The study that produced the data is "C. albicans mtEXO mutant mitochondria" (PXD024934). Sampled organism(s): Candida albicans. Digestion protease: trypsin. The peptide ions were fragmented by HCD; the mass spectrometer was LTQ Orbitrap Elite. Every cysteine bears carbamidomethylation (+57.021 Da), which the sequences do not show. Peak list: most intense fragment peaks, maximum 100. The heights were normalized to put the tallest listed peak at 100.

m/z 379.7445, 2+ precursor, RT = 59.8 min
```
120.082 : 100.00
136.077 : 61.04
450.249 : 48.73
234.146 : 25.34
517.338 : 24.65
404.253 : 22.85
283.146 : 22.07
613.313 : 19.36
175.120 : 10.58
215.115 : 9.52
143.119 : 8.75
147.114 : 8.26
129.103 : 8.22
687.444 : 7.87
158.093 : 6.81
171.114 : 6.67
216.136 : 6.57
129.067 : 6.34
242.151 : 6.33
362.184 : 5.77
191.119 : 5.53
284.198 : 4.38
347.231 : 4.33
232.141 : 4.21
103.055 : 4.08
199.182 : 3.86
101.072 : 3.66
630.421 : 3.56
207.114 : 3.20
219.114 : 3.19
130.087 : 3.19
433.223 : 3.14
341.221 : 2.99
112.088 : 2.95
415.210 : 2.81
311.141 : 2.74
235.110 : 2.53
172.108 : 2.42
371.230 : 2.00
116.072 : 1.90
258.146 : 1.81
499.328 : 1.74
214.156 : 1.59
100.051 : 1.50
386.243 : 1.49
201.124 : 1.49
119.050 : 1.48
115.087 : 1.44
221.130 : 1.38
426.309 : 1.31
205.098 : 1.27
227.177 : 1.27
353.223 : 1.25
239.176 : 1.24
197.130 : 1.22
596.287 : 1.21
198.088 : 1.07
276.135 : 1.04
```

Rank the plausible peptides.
{"AGILGLSK": "99%"}

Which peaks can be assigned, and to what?
101.07 -> a2+, 129.07 -> b2+, 129.10 -> y1-H2O+, 130.09 -> y1-NH3+, 147.11 -> y1+, 214.16 -> a3+, 216.14 -> y2-H2O+, 234.15 -> y2+, 242.15 -> b3+, 258.15 -> int. GLS, 284.20 -> int. GIL, 341.22 -> int. GILG, 347.23 -> y3+, 371.23 -> parent-NH3++, 386.24 -> y4-H2O+, 404.25 -> y4+, 499.33 -> y5-H2O+, 517.34 -> y5+, 630.42 -> y6+, 687.44 -> y7+

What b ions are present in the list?
b2 and b3.